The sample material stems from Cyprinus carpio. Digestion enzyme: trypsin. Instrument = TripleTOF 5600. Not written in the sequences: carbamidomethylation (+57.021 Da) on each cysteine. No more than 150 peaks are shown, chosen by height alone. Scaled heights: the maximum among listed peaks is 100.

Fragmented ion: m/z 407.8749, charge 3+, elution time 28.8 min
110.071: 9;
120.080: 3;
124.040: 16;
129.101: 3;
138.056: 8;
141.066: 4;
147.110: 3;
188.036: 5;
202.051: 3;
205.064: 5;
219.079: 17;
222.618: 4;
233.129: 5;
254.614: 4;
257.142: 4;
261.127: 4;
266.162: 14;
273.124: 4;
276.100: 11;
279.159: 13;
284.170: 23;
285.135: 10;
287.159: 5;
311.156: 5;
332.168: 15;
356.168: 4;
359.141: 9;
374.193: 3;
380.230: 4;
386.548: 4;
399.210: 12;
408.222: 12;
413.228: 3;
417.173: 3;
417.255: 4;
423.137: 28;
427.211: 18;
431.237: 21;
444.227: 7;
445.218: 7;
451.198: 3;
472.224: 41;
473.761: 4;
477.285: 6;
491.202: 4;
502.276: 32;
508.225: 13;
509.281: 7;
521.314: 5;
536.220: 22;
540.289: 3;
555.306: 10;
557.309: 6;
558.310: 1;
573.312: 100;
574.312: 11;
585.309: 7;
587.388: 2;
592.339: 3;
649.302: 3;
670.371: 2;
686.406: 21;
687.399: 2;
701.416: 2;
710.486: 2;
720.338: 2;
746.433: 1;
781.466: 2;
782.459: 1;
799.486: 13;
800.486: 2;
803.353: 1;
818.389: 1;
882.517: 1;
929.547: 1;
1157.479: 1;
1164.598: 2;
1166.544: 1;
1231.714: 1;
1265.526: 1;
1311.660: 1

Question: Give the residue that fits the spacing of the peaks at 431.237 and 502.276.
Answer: The peaks are 71.039 apart, matching alanine (A) with residue mass 71.037.

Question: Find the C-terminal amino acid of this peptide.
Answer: K, that is, lysine.

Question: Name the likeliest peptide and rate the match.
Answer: GM[Oxidation]AM[Oxidation]LIAAFHK 0.99

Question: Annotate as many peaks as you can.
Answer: 110.07 (imm H), 120.08 (imm F), 129.10 (y1-H2O), 141.07 (b2-CH4SO), 147.11 (y1), 205.06 (b2), 219.08 (int M[Oxidation]A), 233.13 (int M[Oxidation]L-CO), 261.13 (int M[Oxidation]L), 266.16 (y2-H2O), 276.10 (b3), 284.17 (y2), 285.14 (int FH), 287.16 (y5 2+), 356.17 (int AFH), 413.23 (y3-H2O), 423.14 (b4), 431.24 (y3), 472.22 (b5-CH4SO), 473.76 (y8 2+), 502.28 (y4), 508.23 (a5), 509.28 (y9 2+), 536.22 (b5), 573.31 (y5), 574.31 (y5 isotope), 649.30 (b6), 686.41 (y6), 720.34 (b7), 782.46 (y7-NH3), 799.49 (y7), 800.49 (y7 isotope), 882.52 (y8-CH4SO), 1164.60 (y10)

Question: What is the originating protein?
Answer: Ictacalcin (LOC109105905, A0A8C1NVJ5), residues 81 to 91 (shared; other genes: 5).

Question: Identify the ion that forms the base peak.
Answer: The peak at m/z 573.312 is the ion y5, which here means the last 5 residues (AAFHK), charge 1+.